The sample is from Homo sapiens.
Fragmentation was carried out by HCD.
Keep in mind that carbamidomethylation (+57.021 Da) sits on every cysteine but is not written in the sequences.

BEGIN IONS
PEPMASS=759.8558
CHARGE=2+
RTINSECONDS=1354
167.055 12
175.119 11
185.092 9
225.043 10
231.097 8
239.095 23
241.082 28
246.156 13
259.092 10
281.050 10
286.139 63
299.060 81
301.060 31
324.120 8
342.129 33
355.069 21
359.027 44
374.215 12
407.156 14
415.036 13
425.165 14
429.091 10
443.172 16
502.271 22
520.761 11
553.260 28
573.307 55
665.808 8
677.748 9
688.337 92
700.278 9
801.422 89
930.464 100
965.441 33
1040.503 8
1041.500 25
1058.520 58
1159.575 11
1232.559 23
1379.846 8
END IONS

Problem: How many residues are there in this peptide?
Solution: Residues: 13.

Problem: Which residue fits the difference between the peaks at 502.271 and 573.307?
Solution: The peaks are 71.036 apart, matching alanine (A) with residue mass 71.037.

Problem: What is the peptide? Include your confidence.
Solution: EETTQELDAQQAR (confidence 99%)

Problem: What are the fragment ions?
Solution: y1 at 175.119; a2 at 231.097; b2-18 at 241.082; y2 at 246.156; b2 at 259.092; b3-18 at 342.129; y3 at 374.215; y4 at 502.271; y9-18^2+ at 520.761; y5 at 573.307; y6 at 688.337; b6-18 at 700.278; y7 at 801.422; y8 at 930.464; y9-18 at 1040.503; y9-17 at 1041.500; y9 at 1058.520; y10 at 1159.575

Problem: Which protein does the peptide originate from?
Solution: tRNA-dihydrouridine(20) synthase [NAD(P)+]-like (DUS2, Q9NX74), residues 321 to 333.

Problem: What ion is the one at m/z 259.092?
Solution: What appears at m/z 259.092 is b2, namely the first 2 residues (EE), charge 1+.

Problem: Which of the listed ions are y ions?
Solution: y1, y2, y3, y4, y5, y6, y7, y8, y9 and y10.